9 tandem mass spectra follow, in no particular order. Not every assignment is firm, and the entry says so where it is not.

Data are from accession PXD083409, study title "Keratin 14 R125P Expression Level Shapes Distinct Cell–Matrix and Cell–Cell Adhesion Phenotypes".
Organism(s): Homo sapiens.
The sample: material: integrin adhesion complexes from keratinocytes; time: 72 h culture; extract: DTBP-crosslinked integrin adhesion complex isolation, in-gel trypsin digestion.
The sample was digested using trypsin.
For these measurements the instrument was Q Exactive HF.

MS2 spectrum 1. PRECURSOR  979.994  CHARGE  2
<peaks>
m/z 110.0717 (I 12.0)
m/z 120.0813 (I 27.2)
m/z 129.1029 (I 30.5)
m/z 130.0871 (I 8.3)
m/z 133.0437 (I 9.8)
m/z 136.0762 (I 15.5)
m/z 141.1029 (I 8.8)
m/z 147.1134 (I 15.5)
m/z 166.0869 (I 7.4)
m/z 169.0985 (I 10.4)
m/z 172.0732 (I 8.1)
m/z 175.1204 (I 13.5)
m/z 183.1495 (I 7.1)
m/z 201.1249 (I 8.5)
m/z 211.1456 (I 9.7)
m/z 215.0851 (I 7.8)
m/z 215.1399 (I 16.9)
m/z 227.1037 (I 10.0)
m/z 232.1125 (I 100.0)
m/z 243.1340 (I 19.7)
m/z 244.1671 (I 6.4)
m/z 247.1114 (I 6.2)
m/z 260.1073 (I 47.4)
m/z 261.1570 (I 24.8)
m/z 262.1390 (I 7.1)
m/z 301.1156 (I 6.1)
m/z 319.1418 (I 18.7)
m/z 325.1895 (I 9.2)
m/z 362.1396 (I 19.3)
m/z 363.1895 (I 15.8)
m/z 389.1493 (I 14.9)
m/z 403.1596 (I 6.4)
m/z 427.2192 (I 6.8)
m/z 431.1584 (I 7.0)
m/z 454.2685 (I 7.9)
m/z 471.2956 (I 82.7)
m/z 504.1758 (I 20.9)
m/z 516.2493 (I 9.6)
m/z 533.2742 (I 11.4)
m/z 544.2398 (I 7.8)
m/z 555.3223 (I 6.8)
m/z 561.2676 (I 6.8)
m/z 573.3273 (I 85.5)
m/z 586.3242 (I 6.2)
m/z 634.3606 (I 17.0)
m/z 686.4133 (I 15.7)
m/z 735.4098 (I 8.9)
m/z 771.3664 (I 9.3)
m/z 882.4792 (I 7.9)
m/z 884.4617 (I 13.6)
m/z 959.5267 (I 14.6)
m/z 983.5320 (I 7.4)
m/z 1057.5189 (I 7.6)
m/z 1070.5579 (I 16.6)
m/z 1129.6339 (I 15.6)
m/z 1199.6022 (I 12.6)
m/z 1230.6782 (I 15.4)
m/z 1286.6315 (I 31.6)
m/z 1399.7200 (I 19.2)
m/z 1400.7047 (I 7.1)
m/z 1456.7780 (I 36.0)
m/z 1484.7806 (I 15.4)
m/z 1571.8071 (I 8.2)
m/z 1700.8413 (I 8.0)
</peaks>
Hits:
1) VM[+15.9949]DIPYLN[+0.9840]LEGPDLQPK | 0.20
2) VM[+15.9949]DIPYLNLEGPDLQ[+0.9840]PK | 0.05
These differ only in where the modification sits.
Matched peaks (top candidate):
129.1029	y1-H2O+
130.0871	y1-NH3+
136.0762	immonium Y
147.1134	y1+
244.1671	y2+
247.1114	b2+
362.1396	b3+
1484.7806	y13+

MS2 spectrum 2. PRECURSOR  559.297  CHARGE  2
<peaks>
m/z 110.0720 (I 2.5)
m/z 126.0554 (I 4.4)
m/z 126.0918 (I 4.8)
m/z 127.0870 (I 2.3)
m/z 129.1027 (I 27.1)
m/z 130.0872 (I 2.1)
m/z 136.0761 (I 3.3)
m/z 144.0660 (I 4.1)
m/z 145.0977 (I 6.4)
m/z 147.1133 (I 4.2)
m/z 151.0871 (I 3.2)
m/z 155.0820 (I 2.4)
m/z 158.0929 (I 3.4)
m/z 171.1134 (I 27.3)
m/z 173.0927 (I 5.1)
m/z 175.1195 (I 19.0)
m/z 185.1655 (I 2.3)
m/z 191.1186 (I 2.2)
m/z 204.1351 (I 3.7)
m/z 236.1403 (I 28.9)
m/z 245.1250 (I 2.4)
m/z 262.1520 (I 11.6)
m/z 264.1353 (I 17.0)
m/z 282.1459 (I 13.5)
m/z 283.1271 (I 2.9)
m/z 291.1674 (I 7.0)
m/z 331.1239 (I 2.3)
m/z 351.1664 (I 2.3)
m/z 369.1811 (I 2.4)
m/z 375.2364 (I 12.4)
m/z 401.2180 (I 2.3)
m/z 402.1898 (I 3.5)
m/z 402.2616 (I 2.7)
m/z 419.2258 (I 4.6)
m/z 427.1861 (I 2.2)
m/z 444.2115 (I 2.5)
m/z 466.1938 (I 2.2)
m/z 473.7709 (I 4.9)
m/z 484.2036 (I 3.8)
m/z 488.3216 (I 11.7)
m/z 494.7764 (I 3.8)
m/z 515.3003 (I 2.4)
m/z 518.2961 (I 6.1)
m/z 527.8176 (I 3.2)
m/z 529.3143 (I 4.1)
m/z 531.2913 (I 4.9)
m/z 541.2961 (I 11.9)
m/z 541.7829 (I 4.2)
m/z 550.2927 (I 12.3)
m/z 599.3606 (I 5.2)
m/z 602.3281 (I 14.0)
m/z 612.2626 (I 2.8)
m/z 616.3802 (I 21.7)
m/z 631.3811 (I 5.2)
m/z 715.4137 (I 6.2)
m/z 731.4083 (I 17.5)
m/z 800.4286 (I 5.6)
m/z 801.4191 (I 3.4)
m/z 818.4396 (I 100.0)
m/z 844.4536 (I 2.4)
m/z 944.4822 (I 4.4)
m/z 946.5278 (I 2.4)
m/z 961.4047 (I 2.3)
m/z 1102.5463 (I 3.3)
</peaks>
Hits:
1) [+42.0106]-EKSDQLLSR | 0.90
Modified residues: acetylation on the N-terminus
Theoretical neutral mass: 1116.5775 Da
Protein's organism: Homo sapiens
Matched peaks:
144.0660	a1+
158.0929	y1-NH3+
175.1195	y1+
245.1250	y2-NH3+
262.1520	y2+
282.1459	b2-H2O+
283.1271	b2-NH3+
331.1239	internal-SDQ
369.1811	b3-H2O+
375.2364	y3+
444.2115	internal-SDQL
473.7709	y8++
484.2036	b4-H2O+
488.3216	y4+
550.2927	precursor-H2O++
612.2626	b5-H2O+
616.3802	y5+
731.4083	y6+
800.4286	y7-H2O+
801.4191	y7-NH3+
818.4396	y7+
946.5278	y8+

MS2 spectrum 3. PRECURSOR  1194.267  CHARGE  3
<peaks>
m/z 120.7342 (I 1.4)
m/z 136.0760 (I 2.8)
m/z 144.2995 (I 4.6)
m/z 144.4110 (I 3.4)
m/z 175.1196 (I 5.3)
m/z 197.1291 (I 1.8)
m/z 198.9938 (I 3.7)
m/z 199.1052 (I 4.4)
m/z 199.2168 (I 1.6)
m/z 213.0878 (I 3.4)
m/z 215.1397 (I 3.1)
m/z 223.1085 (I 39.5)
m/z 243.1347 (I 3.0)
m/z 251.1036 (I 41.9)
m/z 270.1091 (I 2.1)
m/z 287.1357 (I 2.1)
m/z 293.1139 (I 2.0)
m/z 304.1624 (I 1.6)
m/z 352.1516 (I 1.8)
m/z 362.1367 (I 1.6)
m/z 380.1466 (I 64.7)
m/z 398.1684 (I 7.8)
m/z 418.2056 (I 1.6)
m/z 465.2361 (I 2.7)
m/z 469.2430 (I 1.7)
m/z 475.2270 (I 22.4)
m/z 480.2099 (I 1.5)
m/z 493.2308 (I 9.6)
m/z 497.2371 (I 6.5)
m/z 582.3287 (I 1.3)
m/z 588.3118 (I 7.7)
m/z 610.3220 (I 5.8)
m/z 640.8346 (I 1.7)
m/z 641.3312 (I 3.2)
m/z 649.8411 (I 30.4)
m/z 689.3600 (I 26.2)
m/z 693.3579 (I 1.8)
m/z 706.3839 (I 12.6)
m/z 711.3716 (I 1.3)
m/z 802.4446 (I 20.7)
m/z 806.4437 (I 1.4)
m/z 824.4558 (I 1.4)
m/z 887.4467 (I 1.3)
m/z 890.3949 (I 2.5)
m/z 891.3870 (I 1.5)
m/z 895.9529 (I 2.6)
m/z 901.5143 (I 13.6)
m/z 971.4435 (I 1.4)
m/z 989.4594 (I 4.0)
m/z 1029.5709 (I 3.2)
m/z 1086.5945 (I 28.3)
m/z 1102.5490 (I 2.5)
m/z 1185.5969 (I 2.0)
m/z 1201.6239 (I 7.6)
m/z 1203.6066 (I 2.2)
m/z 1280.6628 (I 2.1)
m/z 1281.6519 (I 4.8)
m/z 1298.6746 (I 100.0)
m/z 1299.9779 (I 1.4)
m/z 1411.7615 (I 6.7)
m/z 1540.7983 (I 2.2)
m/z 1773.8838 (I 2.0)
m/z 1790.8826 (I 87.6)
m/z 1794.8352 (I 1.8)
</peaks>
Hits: no reliable match

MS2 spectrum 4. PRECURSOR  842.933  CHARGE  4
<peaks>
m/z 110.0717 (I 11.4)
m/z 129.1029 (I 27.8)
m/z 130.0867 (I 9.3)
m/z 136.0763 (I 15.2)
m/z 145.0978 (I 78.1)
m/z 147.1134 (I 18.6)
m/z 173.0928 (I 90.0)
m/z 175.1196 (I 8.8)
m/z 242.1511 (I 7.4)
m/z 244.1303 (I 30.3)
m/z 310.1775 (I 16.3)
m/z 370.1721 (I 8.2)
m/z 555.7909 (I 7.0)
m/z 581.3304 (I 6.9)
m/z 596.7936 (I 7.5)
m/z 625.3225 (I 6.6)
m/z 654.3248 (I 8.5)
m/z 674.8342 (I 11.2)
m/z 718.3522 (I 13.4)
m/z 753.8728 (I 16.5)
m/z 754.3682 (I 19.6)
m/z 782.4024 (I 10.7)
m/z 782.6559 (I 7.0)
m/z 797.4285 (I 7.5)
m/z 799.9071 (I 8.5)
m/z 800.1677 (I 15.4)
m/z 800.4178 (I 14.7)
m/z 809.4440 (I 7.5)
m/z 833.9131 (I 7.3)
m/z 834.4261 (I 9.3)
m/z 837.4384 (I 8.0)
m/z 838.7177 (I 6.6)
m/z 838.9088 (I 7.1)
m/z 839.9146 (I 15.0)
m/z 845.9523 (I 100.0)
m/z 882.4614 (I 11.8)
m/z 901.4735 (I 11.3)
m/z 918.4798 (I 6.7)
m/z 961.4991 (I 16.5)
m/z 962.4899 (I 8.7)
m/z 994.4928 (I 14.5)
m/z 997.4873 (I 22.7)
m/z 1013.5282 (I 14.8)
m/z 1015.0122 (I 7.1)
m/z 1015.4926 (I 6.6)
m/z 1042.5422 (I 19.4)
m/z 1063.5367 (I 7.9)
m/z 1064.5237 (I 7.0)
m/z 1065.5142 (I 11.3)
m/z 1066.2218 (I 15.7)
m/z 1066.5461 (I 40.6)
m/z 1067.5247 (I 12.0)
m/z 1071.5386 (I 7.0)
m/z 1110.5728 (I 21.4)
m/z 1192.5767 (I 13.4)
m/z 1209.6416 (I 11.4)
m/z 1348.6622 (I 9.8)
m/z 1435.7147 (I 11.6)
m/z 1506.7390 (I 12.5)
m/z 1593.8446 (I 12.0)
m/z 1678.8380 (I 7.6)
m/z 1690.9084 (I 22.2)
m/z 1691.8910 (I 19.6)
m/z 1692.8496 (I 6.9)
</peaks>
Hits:
1) TPLHMTALHGRFSRSQTIIQSGAVIDC[+57.0215]EDK | 0.35
Matched peaks:
110.0717	immonium H
129.1029	y1-H2O+
130.0867	y1-NH3+
147.1134	y1+
244.1303	y2-H2O+
838.9088	y15++
961.4991	b17++
1692.8496	b15+

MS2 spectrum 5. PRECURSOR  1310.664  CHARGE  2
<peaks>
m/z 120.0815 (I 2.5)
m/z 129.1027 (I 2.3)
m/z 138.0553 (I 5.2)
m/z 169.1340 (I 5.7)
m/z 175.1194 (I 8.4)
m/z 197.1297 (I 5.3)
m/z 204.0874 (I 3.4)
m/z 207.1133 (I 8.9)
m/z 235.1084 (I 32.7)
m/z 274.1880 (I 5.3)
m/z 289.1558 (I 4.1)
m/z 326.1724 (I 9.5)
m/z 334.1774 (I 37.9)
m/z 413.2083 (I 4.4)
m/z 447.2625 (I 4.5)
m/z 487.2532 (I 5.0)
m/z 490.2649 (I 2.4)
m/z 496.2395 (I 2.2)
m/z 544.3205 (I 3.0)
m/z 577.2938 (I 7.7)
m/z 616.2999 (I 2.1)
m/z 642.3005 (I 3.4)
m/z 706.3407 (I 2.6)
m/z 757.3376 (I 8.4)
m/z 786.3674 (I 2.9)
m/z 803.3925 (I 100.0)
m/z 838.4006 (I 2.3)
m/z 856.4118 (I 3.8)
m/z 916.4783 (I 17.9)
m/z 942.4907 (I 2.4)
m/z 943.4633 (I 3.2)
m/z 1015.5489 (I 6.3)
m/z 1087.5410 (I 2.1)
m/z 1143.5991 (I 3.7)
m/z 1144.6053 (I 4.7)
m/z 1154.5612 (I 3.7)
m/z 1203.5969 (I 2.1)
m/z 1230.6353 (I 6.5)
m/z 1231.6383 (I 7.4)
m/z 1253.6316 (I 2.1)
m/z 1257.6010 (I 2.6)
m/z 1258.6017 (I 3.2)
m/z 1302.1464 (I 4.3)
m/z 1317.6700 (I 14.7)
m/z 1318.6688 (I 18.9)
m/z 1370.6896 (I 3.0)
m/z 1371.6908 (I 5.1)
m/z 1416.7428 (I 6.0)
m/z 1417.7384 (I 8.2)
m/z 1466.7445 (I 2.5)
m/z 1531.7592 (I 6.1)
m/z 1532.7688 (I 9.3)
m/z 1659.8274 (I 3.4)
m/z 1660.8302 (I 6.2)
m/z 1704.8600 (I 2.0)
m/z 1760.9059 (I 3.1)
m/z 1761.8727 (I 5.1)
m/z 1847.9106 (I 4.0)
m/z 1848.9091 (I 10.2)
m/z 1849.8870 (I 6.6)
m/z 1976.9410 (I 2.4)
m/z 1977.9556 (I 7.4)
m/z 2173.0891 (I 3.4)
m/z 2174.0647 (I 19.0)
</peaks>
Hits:
1) SFVLPVESTQDVSSQ[+0.9840]VIPESSEVR | 0.75
2) SFVLPVESTQDVSSQVIPESSEVR at M+1 | 0.10
The extra dalton could be deamidation or an isotope peak.
Protein's organism: Homo sapiens
Matched peaks (top candidate):
120.0815	immonium F
169.1340	internal-PV-CO
175.1194	y1+
197.1297	internal-PV
207.1133	a2+
235.1084	b2+
274.1880	y2+
326.1724	internal-PVE
334.1774	b3+
413.2083	internal-PVES
447.2625	b4+
490.2649	y4+
544.3205	b5+
577.2938	y5+
706.3407	y6+
786.3674	y7-NH3+
803.3925	y7+
916.4783	y8+
942.4907	b9-H2O+
1015.5489	y9+
1087.5410	y20++
1144.6053	y10+
1203.5969	b11+
1231.6383	y11+
1258.6017	y23-NH3++
1302.1464	precursor-NH3++
1318.6688	y12+
1371.6908	b13-H2O+
1417.7384	y13+
1532.7688	y14+
1660.8302	y15+
1704.8600	b16+
1761.8727	y16+
1848.9091	y17+
1977.9556	y18+
2174.0647	y20+

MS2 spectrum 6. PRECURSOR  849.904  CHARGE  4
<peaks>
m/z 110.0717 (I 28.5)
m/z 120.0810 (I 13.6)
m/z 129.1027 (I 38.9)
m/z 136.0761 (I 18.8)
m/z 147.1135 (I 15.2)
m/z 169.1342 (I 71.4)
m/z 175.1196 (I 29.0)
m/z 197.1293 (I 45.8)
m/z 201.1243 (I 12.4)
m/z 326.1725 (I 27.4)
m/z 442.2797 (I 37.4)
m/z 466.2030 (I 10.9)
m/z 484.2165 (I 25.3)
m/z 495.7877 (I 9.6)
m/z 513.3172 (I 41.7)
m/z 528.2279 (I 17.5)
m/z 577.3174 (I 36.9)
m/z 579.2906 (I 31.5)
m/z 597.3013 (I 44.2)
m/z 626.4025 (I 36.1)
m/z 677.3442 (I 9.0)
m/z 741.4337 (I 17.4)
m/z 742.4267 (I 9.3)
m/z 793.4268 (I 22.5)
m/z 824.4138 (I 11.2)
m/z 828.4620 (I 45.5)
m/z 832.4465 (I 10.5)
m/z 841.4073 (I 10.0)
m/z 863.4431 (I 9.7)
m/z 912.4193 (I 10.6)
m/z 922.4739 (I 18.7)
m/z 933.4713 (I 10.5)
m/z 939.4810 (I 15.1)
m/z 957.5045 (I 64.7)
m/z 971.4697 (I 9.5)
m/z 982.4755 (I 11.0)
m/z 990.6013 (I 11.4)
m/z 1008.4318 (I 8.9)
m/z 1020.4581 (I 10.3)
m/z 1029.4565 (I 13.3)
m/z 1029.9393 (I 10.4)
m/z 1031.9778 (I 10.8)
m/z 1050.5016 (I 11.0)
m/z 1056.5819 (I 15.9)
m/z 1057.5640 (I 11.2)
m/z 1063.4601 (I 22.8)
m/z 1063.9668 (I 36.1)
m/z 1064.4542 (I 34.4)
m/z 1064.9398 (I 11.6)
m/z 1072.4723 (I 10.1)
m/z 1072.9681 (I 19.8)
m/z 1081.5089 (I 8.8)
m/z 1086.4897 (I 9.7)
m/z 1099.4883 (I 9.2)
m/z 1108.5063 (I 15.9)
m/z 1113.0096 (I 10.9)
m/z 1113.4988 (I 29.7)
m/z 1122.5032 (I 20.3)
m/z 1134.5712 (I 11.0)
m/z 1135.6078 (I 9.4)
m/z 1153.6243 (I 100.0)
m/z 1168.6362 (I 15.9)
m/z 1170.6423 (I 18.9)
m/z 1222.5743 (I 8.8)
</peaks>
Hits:
1) SGTHTLPVEQGDMQ[+0.9840]GHFSM[+15.9949]SVPVESDIAPVAR | 0.55
2) SGTHTLPVEQGDM[+15.9949]Q[+0.9840]GHFSMSVPVESDIAPVAR | 0.30
3) SGTHTLPVEQ[+0.9840]GDMQGHFSM[+15.9949]SVPVESDIAPVAR | 0.05
These differ only in where the modification sits.
Protein's organism: Bos taurus
Matched peaks (top candidate):
110.0717	immonium H
120.0810	immonium F
169.1342	internal-PV-CO
175.1196	y1+
197.1293	internal-PV
326.1725	internal-PVE
442.2797	y4+
466.2030	b5-H2O+
484.2165	b5+
513.3172	y5+
577.3174	y11++
579.2906	b6-H2O+
597.3013	b6+
626.4025	y6+
741.4337	y7+
793.4268	b8+
828.4620	y8+
912.4193	b17++
922.4739	b9+
939.4810	y9-H2O+
957.5045	y9+
1029.4565	b19++
1056.5819	y10+
1063.9668	b20-H2O++
1064.4542	b20-NH3++
1072.9681	b20++
1113.4988	b21-H2O++
1122.5032	b21++
1135.6078	y11-H2O+
1153.6243	y11+
1222.5743	b12+

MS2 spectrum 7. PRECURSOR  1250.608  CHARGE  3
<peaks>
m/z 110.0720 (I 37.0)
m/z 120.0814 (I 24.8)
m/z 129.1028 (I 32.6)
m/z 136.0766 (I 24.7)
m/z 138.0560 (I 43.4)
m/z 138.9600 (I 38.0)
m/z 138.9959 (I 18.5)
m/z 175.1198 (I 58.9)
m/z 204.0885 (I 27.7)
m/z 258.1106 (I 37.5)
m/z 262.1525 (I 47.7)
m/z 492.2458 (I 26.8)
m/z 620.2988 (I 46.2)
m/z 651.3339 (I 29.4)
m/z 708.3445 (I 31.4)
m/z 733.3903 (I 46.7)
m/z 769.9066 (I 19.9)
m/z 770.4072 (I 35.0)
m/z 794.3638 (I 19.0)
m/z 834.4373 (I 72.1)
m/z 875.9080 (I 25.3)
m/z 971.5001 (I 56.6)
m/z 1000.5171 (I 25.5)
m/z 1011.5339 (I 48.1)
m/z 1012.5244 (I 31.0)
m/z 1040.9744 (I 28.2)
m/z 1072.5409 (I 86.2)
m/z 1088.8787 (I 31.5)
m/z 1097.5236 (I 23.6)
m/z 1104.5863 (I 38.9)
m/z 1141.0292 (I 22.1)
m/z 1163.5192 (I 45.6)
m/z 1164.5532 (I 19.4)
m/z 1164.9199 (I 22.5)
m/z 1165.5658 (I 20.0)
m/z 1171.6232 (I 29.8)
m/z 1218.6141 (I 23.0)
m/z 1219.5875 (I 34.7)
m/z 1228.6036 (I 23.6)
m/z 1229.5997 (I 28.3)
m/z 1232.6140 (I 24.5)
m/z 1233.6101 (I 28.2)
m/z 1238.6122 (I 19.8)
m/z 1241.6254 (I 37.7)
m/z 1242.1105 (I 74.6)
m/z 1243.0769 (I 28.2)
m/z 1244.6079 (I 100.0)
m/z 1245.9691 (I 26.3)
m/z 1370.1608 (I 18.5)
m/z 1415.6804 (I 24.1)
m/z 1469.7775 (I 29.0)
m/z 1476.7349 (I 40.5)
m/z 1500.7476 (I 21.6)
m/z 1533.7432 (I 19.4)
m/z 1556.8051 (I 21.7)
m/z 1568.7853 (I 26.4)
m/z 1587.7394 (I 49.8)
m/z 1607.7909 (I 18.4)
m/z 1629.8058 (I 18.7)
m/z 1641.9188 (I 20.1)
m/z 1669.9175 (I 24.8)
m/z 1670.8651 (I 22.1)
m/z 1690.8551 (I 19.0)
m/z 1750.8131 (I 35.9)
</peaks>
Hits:
1) AGELDQALGRPFTLSISNQ[+0.9840]YGDDEVTHTLQTESR | 0.65
2) AGELDQALGRPFTLSISN[+0.9840]QYGDDEVTHTLQTESR | 0.30
These differ only in where the modification sits.
Protein's organism: Homo sapiens
Matched peaks (top candidate):
110.0720	immonium H
120.0814	immonium F
136.0766	immonium Y
175.1198	y1+
258.1106	b3+
262.1525	y2+
492.2458	y4+
620.2988	y5+
708.3445	y12++
733.3903	y6+
769.9066	b15-H2O++
770.4072	b15-NH3++
794.3638	y14++
834.4373	y7+
875.9080	y15++
971.5001	y8+
1000.5171	b19++
1011.5339	b10+
1040.9744	y18++
1072.5409	y9+
1097.5236	y19++
1141.0292	y20++
1171.6232	y10+
1238.6122	b12-NH3+
1244.6079	precursor-H2O+++
1370.1608	y24++
1415.6804	y12+
1469.7775	b14+
1476.7349	y26++
1556.8051	b15+
1568.7853	y28++
1587.7394	y14+
1629.8058	b30++
1641.9188	a16+
1669.9175	b16+
1750.8131	y15+

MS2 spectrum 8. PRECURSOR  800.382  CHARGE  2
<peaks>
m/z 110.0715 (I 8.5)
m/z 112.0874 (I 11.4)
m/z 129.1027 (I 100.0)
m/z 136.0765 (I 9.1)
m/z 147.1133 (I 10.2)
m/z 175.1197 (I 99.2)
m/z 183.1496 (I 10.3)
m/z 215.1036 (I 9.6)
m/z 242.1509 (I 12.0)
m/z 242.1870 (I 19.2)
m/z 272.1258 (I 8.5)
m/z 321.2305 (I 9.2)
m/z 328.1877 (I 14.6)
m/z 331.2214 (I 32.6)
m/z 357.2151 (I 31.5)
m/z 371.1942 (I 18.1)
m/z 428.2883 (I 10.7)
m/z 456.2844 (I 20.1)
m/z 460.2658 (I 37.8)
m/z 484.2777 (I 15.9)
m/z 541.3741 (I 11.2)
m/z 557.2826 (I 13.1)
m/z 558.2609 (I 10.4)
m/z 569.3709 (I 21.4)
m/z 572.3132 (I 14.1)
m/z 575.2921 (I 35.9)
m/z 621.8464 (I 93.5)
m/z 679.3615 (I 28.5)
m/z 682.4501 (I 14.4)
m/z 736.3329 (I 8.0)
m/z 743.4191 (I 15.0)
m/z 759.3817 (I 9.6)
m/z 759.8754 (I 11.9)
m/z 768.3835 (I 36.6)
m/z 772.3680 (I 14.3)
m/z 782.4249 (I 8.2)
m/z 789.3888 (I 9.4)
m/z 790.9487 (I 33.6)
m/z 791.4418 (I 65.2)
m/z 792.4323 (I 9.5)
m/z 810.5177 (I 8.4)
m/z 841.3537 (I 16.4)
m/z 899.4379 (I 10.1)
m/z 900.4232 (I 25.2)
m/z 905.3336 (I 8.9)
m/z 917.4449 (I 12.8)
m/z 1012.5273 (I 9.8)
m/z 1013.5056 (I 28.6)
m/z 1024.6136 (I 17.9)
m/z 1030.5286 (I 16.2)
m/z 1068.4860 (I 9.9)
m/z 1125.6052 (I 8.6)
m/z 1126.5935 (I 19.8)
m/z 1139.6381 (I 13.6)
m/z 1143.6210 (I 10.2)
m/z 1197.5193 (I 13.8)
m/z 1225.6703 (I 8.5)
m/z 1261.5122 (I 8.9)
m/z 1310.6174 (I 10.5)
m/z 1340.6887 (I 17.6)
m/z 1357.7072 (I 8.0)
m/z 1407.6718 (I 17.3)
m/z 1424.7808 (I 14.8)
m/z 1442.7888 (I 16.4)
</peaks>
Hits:
1) KPLENLGM[+31.9898]TDM[+15.9949]FR | 0.40
Matched peaks:
112.0874	immonium R-NH3
175.1197	y1+
321.2305	b3-H2O+
736.3329	y12++
768.3835	precursor-CH4SO++
841.3537	y7-CH4SO+
905.3336	y7+
1197.5193	y10-CH4SO+
1261.5122	y10+

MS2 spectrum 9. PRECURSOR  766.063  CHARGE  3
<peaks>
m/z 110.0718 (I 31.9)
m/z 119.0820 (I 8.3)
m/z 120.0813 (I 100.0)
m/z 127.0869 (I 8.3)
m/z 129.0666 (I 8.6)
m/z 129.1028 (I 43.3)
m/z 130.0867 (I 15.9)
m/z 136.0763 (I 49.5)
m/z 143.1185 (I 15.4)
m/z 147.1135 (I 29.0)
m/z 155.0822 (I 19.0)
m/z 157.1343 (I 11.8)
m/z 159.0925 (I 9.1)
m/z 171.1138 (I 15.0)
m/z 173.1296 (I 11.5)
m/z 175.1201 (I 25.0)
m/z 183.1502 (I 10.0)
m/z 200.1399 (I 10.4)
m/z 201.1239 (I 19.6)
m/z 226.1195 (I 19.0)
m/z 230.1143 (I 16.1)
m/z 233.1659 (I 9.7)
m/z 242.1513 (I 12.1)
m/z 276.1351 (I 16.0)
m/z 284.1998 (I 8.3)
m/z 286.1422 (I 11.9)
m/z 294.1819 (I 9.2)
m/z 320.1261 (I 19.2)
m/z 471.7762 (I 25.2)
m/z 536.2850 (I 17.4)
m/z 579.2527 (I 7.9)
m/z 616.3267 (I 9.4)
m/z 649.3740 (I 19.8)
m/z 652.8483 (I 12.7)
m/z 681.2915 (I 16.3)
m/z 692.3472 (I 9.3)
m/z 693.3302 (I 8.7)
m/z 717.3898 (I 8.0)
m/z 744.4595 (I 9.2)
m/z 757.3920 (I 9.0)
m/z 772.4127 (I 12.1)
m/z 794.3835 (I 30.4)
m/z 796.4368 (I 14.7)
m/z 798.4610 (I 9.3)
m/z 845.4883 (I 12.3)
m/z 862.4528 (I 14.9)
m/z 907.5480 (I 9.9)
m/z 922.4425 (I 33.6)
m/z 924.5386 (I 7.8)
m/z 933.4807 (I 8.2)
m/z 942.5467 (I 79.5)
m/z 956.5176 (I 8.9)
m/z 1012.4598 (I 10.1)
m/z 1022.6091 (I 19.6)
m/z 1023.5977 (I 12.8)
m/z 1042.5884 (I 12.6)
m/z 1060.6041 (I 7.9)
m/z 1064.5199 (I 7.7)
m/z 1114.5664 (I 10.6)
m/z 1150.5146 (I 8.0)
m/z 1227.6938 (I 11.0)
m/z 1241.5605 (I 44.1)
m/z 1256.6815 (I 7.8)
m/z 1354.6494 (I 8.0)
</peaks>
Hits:
1) TQAN[+0.9840]HGALQFGDIPTSHLLFK | 0.90
Modified residues: deamidation on N4
Theoretical neutral mass: 2295.1648 Da
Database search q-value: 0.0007
Protein's organism: Homo sapiens
Matched peaks:
110.0718	immonium H
120.0813	immonium F
129.0666	internal-GA
129.1028	y1-H2O+
130.0867	y1-NH3+
147.1135	y1+
230.1143	b2+
242.1513	internal-LQ
276.1351	internal-QF
286.1422	internal-GDI
294.1819	y2+
320.1261	internal-FGD
471.7762	y8++
536.2850	internal-PTSHL
649.3740	internal-PTSHLL
681.2915	b7+
794.3835	b8+
845.4883	y7+
922.4425	b9+
924.5386	y8-H2O+
942.5467	y8+
1241.5605	b12+
1354.6494	b13+